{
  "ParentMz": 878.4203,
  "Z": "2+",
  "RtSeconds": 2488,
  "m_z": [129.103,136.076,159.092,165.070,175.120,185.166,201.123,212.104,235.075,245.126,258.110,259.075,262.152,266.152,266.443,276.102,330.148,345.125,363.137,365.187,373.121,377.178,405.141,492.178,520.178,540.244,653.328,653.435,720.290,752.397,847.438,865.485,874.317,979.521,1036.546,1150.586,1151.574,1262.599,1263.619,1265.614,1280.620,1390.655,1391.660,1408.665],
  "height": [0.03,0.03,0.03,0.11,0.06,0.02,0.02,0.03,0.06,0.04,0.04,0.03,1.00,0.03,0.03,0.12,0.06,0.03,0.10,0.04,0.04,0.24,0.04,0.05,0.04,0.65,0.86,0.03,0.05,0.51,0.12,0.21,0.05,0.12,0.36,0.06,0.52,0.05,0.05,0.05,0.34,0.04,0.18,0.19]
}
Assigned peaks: 175.120 = y1 +R; 262.152 = y2 +S; 377.178 = y3 +D; 540.244 = y4 +Y; 653.328 = y5 +I; 752.397 = y6 +V; 865.485 = y7 +L; 979.521 = y8 +N; 1036.546 = y9 +G; 1151.574 = y10 +D; 1280.620 = y11 +E; 1408.665 = y12 +Q; 201.123 = b2 +LS; 720.290 = b6; 245.126 = y2-NH3; 1262.599 = y11-H2O; 1390.655 = y12-H2O; 1391.660 = y12-NH3; 330.148 = b3-H2O; 235.075 = int(SM(ox)); 258.110 = int(QE); 276.102 = int(M(ox)Q); 345.125 = int(SM(ox)Q-H2O); 363.137 = int(SM(ox)Q); 492.178 = int(SM(ox)QE); 136.076 = immonium Y
Match: LSM(ox)QEDGNLVIYDSR
Reliability: high
Modifications: oxidation on M3
Elemental formula: C73H118N20O28S
Precursor error: +6.6 ppm
Bonds covered: 13 of 14
Protein: Comitin (comA, Q03380)
Precursor neutral mass: 1754.826 Da
Residues the ladder does not order: L1-S2

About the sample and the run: Organism: Dictyostelium discoideum. The study identifies the PripA-TbcrA complex acting as a Rab GAP cascade during macropinosome maturation in Dictyostelium. Proteins bound to PripA-GFP were pulled down with anti-GFP beads, separated by SDS-PAGE, and each lane was cut into three slices for LC-MS/MS. The proteins underwent trypsin digestion. Precursors were fragmented using HCD; instrument: Q Exactive.